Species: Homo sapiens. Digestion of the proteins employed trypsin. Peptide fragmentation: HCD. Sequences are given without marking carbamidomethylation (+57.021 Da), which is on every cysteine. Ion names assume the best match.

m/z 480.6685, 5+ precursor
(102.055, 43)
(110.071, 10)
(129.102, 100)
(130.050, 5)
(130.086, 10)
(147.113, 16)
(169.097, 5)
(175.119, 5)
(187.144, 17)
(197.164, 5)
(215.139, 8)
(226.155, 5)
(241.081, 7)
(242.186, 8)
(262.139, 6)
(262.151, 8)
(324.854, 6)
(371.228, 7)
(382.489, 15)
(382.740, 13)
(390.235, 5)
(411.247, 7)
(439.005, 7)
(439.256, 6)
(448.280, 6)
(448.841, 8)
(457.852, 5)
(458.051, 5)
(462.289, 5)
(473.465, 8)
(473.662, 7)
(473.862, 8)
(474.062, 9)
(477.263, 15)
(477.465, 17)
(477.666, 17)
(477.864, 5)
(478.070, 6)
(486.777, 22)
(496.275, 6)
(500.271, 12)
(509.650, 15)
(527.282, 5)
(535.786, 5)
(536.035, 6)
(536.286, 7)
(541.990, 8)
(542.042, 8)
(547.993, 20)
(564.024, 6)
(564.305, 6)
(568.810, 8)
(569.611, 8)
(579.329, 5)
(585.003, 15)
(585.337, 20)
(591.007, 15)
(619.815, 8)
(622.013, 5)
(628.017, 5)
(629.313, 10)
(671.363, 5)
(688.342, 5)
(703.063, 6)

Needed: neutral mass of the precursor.
The value is 2398.306 Da, the product of (m/z − 1.00728) and 5.

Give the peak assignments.
- y1 +K, 147.113
- y2 +D, 262.139
- y3 +K, 390.235
- y8++, 486.777
- y8+++, 324.854
- y13+++, 509.650
- y14+++ +D, 547.993
- y15+++ +E, 591.007
- b2 +KL, 242.186
- b3 +E, 371.228
- b4 +E, 500.271
- b5 +E, 629.313
- y1-H2O, 129.102
- y1-NH3, 130.086
- parent-NH3^5, 477.263
- immonium E, 102.055
- parent-NH3^5 isotope, 477.465
- parent-NH3^5 2nd isotope, 477.666
- parent-NH3^5 3rd isotope, 477.864

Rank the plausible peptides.
KLEEEEDGKLKKPKNKDKDK - confident, 99%

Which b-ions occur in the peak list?
b2, b3, b4 and b5.

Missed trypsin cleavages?
6 found, after K1, K9, K11, K14, K16 and K18.

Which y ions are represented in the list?
y1, y2, y3, y8, y13, y14 and y15.

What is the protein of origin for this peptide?
DNA topoisomerase 1 (TOP1, P11387), residues 164 to 183.